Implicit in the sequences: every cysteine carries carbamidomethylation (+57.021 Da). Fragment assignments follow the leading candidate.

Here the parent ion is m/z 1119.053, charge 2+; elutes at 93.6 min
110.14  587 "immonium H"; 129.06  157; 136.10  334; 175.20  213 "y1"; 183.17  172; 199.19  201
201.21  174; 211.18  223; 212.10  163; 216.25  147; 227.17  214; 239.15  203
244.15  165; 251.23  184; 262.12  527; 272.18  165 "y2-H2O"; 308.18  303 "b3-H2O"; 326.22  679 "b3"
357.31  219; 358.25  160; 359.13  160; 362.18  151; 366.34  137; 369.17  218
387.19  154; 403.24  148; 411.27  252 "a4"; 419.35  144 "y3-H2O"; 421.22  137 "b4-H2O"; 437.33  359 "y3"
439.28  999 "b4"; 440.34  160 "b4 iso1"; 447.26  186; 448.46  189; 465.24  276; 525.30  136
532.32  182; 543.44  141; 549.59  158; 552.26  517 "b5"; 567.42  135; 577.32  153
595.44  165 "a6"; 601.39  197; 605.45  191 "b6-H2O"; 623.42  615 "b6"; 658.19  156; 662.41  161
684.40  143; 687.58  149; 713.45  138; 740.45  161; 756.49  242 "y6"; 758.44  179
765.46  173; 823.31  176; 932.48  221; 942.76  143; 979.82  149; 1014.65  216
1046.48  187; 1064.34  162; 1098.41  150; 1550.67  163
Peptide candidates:
1. TSHLLAPFPAAM[Oxidation]IDTAFFDR (prob. 90%)
Mods: oxidation on M12
Molecular formula: C103H153N25O29S
Matched intensity: 39%
Bond coverage: 7 of 19
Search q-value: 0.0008
Precursor neutral mass: 2236.091 Da

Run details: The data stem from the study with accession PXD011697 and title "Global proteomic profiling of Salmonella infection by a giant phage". Recorded for this sample: organism: Salmonella enterica serovar Typhimurium; material: cells; medium: M9CA medium with glucose. Enzymatic digestion was performed using trypsin. The mass spectrometer was Orbitrap Fusion Lumos. Expect fragment mass errors of up to 0.5 m/z.